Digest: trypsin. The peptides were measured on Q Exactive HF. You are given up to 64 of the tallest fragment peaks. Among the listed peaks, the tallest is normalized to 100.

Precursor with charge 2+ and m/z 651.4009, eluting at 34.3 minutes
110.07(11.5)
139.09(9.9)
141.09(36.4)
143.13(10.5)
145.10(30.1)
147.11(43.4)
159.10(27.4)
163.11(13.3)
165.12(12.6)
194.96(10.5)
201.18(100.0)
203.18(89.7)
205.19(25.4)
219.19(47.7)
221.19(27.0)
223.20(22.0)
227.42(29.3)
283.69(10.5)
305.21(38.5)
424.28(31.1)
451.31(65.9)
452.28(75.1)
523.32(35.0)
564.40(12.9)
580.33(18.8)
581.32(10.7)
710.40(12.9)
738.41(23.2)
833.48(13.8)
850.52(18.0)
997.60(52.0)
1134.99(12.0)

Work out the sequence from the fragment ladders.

The precursor at m/z 651.4009 with charge 2+ has a neutral mass of 1300.787 Da.

y series, read from the C-terminus, beginning at water plus a proton (19.018):
y1 451.31: +432.29 = K(+304.21)
y2 564.40: +113.09 = L/I
y 850.52: +286.12 = an unassigned stretch
The gap from the last y ion to the whole peptide (MH+) is 451.27, which corresponds to F with the terminal +304.21

b ions, from the N-terminus, starting at a proton (1.007):
b1 452.28: +451.27 = F with the terminal +304.21
b2 523.32: +71.04 = A
b3 580.33: +57.01 = G
b5 738.41: +158.08 = a gap that could be A + S, or G + T
From the end of the b ladder to the whole peptide (MH+, less water): 545.37 = a gap that could be K(+304.21) + L/I

What the steps support is (itraq8)-FAG<gap 158.08>LK(itraq8); they leave the rest open. Read L as L or I.

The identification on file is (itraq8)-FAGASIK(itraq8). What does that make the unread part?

AS accounts for the 158.08 gap (calc. 158.069).
Whole peptide: calculated 1300.796 Da, measured 1300.787.

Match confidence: high, 98%
Fragment ions: 305.21 whole tag, 424.28 a1, 451.31 y1, 452.28 b1, 523.32 b2, 564.40 y2, 580.33 b3, 710.40 a5, 738.41 b5, 833.48 b6-18, 850.52 y6